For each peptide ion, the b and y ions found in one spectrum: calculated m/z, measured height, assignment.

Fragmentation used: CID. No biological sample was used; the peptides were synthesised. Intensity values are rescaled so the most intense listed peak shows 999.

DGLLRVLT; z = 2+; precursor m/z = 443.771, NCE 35
173.056=40 (b2)
233.150=120 (y2)
278.166=10 (b5^2)
286.140=500 (b3)
327.700=70 (b6^2)
332.218=50 (y3)
357.747=180 (y6^2)
384.242=739 (b7^2)
386.258=40 (y7^2)
399.224=260 (b4)
488.319=480 (y4)
555.325=160 (b5)
601.403=999 (y5)
654.393=310 (b6)
714.487=40 (y6)
767.477=959 (b7)

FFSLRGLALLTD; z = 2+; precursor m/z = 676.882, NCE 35
235.092=260 (y2)
295.144=20 (b2)
348.177=290 (y3)
354.695=20 (b6^2)
382.176=30 (b3)
446.756=20 (b8^2)
461.261=150 (y4)
486.298=80 (y9^2)
495.260=20 (b4)
503.298=130 (b9^2)
529.814=60 (y10^2)
532.298=160 (y5)
559.840=509 (b10^2)
603.348=150 (y11^2)
610.364=629 (b11^2)
645.382=500 (y6)
651.361=150 (b5)
702.403=40 (y7)
708.383=20 (b6)
821.467=320 (b7)
858.504=70 (y8)
892.504=470 (b8)
971.588=60 (y9)
1005.588=999 (b9)
1058.620=140 (y10)
1118.672=889 (b10)
1205.689=20 (y11)

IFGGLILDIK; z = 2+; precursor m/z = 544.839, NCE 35
260.197=100 (y2)
261.160=430 (b2)
318.181=50 (b3)
375.203=180 (b4)
488.287=509 (b5)
601.371=470 (b6)
714.455=150 (b7)
771.497=100 (y7)
828.519=999 (y8)
829.482=939 (b8)
942.566=50 (b9)
975.587=230 (y9)

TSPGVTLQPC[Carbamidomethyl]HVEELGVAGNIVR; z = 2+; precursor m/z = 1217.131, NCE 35
558.336=40 (y5)
578.820=20 (y11^2)
629.373=70 (y6)
728.441=20 (y7)
784.420=50 (b8)
785.463=120 (y8)
825.425=60 (y15^2)
881.473=20 (b9)
898.547=70 (y9)
945.996=20 (y17^2)
996.520=130 (y18^2)
1023.999=10 (b20^2)
1027.589=80 (y10)
1046.054=30 (y19^2)
1074.565=20 (y20^2)
1123.092=769 (y21^2)
1156.632=110 (y11)
1166.608=30 (y22^2)
1178.562=40 (b11)
1255.700=80 (y12)
1277.631=50 (b12)
1392.759=70 (y13)
1406.673=50 (b13)
1535.716=60 (b14)
1552.790=30 (y14)
1648.800=60 (b15)
1649.843=999 (y15)
1705.821=10 (b16)
1777.901=100 (y16)
1804.890=50 (b17)
1875.927=40 (b18)
1890.985=40 (y17)
1992.033=40 (y18)

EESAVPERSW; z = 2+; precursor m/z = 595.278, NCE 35
205.097=30 (y1)
259.092=30 (b2)
292.129=10 (y2)
346.124=20 (b3)
417.162=40 (b4)
448.230=20 (y3)
493.233=80 (b9^2)
516.230=280 (b5)
530.757=20 (y9^2)
577.273=100 (y4)
674.326=999 (y5)
742.325=10 (b7)
773.394=60 (y6)
844.431=20 (y7)
898.427=20 (b8)
931.463=40 (y8)
985.458=40 (b9)

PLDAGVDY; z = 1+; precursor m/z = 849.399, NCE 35
297.108=30 (y2)
326.171=410 (b3)
396.177=10 (y3)
397.208=150 (b4)
453.198=10 (y4)
454.230=160 (b5)
524.235=70 (y5)
553.298=569 (b6)
639.262=60 (y6)
668.325=999 (b7)
752.346=20 (y7)

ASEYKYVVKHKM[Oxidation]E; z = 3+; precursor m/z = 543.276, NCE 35
280.628=219 (y4^2)
295.096=125 (y2)
344.676=62 (y5^2)
394.210=62 (y6^2)
423.191=125 (y3)
443.744=31 (y7^2)
451.182=31 (b4)
525.276=125 (y8^2)
534.790=31 (b9^2)
560.250=437 (y4)
589.324=125 (y9^2)
603.319=31 (b10^2)
667.367=250 (b11^2)
670.855=531 (y10^2)
688.345=187 (y5)
735.376=999 (y11^2)
740.884=94 (b12^2)
742.341=94 (b6)
778.893=375 (y12^2)
787.413=94 (y6)
841.409=156 (b7)
940.477=219 (b8)
1049.545=31 (y8)
1068.572=62 (b9)

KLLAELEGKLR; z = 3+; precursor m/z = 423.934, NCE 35
175.119=40 (y1)
237.163=140 (y4^2)
242.186=20 (b2)
288.203=70 (y2)
301.685=50 (y5^2)
334.721=20 (b6^2)
355.270=20 (b3)
358.227=240 (y6^2)
399.242=30 (b7^2)
416.298=30 (y3)
458.267=130 (y8^2)
473.319=170 (y4)
491.800=20 (b9^2)
514.809=759 (y9^2)
548.342=110 (b10^2)
555.350=70 (b5)
571.351=999 (y10^2)
602.362=140 (y5)
668.434=30 (b6)
715.446=40 (y6)
797.477=30 (b7)
844.489=20 (y7)
915.526=20 (y8)

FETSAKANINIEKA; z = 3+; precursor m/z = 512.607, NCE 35
218.150=10 (y2)
230.642=20 (y4^2)
277.118=230 (b2)
344.205=10 (y6^2)
347.193=20 (y3)
378.166=30 (b3)
460.277=50 (y4)
465.198=10 (b4)
481.751=30 (b9^2)
500.793=539 (y9^2)
536.235=40 (b5)
538.772=10 (b10^2)
574.320=70 (y5)
579.828=110 (y11^2)
595.314=20 (b11^2)
630.351=999 (y12^2)
659.836=10 (b12^2)
687.404=20 (y6)
694.873=90 (y13^2)
723.883=30 (b13^2)